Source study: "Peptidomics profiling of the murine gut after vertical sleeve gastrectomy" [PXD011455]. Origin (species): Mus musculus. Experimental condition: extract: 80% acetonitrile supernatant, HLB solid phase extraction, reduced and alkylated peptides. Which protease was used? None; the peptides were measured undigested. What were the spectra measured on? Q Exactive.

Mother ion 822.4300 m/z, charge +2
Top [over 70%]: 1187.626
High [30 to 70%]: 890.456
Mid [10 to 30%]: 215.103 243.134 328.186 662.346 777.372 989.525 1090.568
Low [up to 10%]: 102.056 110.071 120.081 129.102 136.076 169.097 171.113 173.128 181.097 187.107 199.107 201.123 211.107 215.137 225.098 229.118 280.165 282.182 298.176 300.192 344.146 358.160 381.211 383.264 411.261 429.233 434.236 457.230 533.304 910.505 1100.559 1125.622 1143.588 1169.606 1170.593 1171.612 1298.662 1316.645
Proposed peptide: VDLEPTVIDEVRTGT
Match confidence: near certain, 99%
PTMs: none; Calculated mass: 1642.8414 Da; Bond coverage: 10 of 14; Order not shown by the fragments: V1-D2, R12-T15
Annotation:
434.236: y4
533.304: y5
662.346: y6
777.372: y7
890.456: y8
989.525: y9
1090.568: y10
1187.626: y11
215.103: b2
328.186: b3
457.230: b4
102.056: y1-H2O
1169.606: y11-H2O
1170.593: y11-NH3
1298.662: y12-H2O
187.107: a2
300.192: a3
429.233: a4
171.113: internal-PT-CO
173.128: internal-TV-CO
181.097: internal-PT-H2O
199.107: internal-PT
201.123: internal-TV
215.137: internal-LE-CO
229.118: internal-DL
243.134: internal-LE
280.165: internal-PTV-H2O
298.176: internal-PTV
344.146: internal-DEV
358.160: internal-DLE
411.261: internal-PTVI